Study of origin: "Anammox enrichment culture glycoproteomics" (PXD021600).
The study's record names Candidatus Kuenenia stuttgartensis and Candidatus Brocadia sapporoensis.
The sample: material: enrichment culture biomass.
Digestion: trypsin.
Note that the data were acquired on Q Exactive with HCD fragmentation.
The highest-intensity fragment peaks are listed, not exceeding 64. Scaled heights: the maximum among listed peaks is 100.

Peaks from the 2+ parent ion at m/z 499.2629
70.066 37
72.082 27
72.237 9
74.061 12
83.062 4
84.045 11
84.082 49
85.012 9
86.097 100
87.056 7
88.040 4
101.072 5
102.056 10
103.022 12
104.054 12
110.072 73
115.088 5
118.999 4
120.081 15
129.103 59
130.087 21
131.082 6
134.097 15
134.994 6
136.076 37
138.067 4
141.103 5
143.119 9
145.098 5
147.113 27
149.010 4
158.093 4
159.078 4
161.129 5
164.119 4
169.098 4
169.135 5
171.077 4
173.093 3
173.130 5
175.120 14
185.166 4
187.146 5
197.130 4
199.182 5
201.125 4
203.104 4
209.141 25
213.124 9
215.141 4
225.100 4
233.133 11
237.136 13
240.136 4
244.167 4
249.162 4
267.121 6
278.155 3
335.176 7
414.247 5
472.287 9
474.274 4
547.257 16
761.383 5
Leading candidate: HVTIPDGMK
How sure: confident, 98%
Modified residues: none; Molecular formula: C43H72N12O13S; Share of listed intensity explained: 63%; Cleavages seen: 5 of 8; Measured neutral mass: 996.511 Da; Order taken from the database: H1-V2, T3-I4, P5-D6
Fragment ions:
ion	m/z
imm(P)	70.066
imm(V)	72.082
imm(T)	74.061
imm(K-NH3)	84.082
imm(L/I)	86.097
imm(D)	88.040
imm(M)	104.054
imm(H)	110.072
y1-H2O+	129.103
y1-NH3+	130.087
y1+	147.113
int VT-CO	173.130
int TI-CO	187.146
int TI-H2O	197.130
int VT	201.125
a2+	209.141
int TI	215.141
b2+	237.136
y2+	278.155
y3+	335.176
y5+	547.257
y7+	761.383